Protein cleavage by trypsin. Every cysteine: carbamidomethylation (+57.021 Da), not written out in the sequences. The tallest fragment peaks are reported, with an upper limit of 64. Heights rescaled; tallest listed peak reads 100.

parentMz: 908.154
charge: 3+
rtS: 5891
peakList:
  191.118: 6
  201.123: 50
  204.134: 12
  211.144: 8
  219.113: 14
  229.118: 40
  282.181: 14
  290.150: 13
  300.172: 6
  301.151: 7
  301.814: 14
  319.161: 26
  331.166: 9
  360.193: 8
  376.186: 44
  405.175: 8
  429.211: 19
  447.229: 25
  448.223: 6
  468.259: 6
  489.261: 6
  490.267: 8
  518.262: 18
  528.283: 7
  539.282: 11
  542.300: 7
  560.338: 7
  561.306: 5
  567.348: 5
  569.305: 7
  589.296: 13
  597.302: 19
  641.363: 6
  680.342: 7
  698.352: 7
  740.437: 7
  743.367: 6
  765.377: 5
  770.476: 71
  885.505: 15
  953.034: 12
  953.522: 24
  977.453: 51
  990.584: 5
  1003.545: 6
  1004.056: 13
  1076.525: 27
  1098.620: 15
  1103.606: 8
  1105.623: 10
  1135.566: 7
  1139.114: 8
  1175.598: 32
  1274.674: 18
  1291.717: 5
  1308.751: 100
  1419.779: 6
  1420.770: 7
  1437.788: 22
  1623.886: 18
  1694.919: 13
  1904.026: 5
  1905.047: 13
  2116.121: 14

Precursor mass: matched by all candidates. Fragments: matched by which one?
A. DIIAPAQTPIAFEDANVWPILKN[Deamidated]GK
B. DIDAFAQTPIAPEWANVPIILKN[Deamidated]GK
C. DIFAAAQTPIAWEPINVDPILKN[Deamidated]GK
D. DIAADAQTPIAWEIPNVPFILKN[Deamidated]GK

Choice C, DIFAAAQTPIAWEPINVDPILKN[Deamidated]GK. How many b and y ions match? 5 for A, 4 for B, 18 for C and 4 for D.

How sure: secure, 99%
Peak assignments:
1308.751 y12
770.476 y7
201.123 a2
376.186 b3
229.118 b2
319.161 y3
447.229 b4
1437.788 y13
429.211 b4-H2O
597.302 internal-PIAWE
1623.886 y14
518.262 b5
1098.620 y10
885.505 y8
219.113 internal-FA
2116.121 y19-H2O
282.181 internal-PIA
589.296 b6
1905.047 y17
290.150 internal-FAA
1694.919 y15
204.134 y2
953.034 y17++
539.282 internal-PINVD
211.144 internal-PI
490.267 a5
301.151 y3-H2O
560.338 y5
1420.770 y13-NH3
1419.779 y13-H2O
1003.545 y18++
468.259 internal-PIAW
191.118 internal-FA-CO
567.348 internal-PILKN[Deamidated]
561.306 a6
1291.717 y12-NH3